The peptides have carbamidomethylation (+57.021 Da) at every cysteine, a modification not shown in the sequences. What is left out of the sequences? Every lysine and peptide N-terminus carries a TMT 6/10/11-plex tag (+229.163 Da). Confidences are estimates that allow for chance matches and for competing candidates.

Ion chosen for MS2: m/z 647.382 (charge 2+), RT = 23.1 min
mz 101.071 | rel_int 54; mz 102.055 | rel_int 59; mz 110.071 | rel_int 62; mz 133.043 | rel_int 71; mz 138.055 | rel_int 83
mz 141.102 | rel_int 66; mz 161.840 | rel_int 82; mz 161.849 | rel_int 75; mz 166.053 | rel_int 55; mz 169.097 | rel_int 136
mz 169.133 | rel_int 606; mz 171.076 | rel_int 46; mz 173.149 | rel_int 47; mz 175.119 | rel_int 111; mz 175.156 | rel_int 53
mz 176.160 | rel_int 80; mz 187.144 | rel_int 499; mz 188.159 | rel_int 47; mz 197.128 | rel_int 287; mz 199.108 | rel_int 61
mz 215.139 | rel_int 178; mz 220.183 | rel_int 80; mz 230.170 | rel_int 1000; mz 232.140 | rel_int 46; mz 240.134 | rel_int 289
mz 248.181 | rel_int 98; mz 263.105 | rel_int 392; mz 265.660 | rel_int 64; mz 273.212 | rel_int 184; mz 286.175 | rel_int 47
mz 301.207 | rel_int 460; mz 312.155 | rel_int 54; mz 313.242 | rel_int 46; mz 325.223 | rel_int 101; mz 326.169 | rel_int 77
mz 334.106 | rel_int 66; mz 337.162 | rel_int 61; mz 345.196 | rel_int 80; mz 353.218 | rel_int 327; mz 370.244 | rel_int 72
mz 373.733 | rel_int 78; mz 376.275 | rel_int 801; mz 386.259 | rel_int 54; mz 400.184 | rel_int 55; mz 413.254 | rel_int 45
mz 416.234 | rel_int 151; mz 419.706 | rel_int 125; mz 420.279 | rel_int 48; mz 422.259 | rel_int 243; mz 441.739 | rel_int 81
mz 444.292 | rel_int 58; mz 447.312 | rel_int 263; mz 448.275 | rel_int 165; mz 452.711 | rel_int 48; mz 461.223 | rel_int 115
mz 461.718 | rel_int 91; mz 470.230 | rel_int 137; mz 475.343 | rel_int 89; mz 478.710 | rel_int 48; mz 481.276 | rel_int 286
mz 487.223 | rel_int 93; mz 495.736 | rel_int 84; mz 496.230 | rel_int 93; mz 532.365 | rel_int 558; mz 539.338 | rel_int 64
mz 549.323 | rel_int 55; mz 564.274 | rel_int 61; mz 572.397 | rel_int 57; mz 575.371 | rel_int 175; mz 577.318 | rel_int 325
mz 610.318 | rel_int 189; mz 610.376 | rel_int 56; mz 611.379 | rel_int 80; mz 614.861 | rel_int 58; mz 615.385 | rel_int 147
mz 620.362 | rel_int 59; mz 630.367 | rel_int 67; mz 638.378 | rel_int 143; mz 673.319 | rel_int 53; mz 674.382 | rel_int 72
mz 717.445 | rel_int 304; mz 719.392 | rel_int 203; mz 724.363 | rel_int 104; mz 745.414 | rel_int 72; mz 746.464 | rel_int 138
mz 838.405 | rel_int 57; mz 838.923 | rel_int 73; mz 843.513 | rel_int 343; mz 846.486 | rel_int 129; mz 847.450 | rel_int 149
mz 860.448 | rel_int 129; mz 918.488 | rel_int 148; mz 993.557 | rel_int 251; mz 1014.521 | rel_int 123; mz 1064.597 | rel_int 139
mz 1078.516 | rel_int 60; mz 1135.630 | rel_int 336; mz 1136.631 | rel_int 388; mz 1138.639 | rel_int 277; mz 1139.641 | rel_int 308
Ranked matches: {"AFEAAQAK": "99%"}
Matched intensity: 32%
Backbone bonds with an ion: 6 of 7
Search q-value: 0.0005
Protein: Fumarate hydratase (DQK91_19500, A0A6M4XCU9)
Order not shown by the fragments: none
Annotated peaks:
y1 376.275
y2 447.312
y3 575.371
y5 717.445
y6 846.486
y7 993.557
b1 301.207
b2 448.275
b3 577.318
b5 719.392
b6 847.450
b7 918.488
a1 273.212
a2 420.279
a3 549.323
precursor-H2O++ 638.378
int EAAQ 400.184
Imm-Q 101.071
Imm-E 102.055
tag ion 230.170

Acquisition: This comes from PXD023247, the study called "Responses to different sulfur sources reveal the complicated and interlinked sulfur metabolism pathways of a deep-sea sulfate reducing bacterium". Taxonomy: Oceanidesulfovibrio marinus. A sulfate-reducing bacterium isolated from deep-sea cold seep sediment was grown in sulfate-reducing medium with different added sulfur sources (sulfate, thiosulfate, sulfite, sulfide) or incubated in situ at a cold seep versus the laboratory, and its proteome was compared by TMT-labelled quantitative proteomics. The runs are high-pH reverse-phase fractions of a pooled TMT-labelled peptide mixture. Recorded for this sample: run type: fraction series; strain: CS1; material: cells. Digestion of the proteins employed trypsin. Instrument: Q Exactive Plus, HCD.